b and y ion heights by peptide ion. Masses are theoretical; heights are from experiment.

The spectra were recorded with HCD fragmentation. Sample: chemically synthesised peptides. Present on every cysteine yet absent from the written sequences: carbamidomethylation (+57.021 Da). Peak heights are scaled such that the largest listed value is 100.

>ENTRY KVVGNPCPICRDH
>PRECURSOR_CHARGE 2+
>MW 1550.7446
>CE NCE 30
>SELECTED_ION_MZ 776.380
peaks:
156.077:28 y1+ | 228.171:7 b2+ | 271.104:2 y2+ | 327.239:17 b3+ | 384.261:8 b4+ | 427.205:7 y3+ | 479.205:2 y7++ | 498.303:13 b5+
527.732:26 y8++ | 584.753:4 y9++ | 587.235:12 y4+ | 595.356:3 b6+ | 613.264:8 y10++ | 641.331:3 b11++ | 662.798:52 y11++ | 698.845:40 b12++
712.332:19 y12++ | 755.387:13 b7+ | 797.372:42 y6+ | 957.403:8 y7+ | 965.524:3 b9+ | 1054.456:100 y8+ | 1125.554:2 b10+ | 1168.499:11 y9+
1225.520:29 y10+ | 1324.589:14 y11+ | 1396.682:4 b12+ | 1423.657:2 y12+

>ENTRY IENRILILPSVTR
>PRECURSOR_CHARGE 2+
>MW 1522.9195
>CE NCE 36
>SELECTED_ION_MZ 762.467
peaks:
175.119:60 y1+ | 243.134:19 b2+ | 513.278:16 b4+ | 559.320:45 y5+ | 641.404:100 y11++ | 672.404:22 y6+ | 739.446:18 b6+ | 785.488:31 y7+
852.530:23 b7+ | 898.572:39 y8+ | 965.614:45 b8+ | 1011.656:29 y9+

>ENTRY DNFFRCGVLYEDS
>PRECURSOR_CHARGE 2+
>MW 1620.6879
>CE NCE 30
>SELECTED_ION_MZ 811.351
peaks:
106.050:17 y1+ | 221.077:26 y2+ | 230.077:30 b2+ | 350.119:14 y3+ | 377.146:12 b3+ | 449.187:1 b7++ | 498.721:8 b8++ | 513.183:14 y4+
555.263:8 b9++ | 623.282:1 y10++ | 626.267:5 y5+ | 636.795:2 b10++ | 680.315:13 b5+ | 840.346:3 b6+ | 897.367:11 b7+ | 996.436:76 b8+
1098.488:9 y9+ | 1109.520:100 b9+ | 1245.557:17 y10+ | 1272.583:35 b10+ | 1392.625:3 y11+ | 1401.626:13 b11+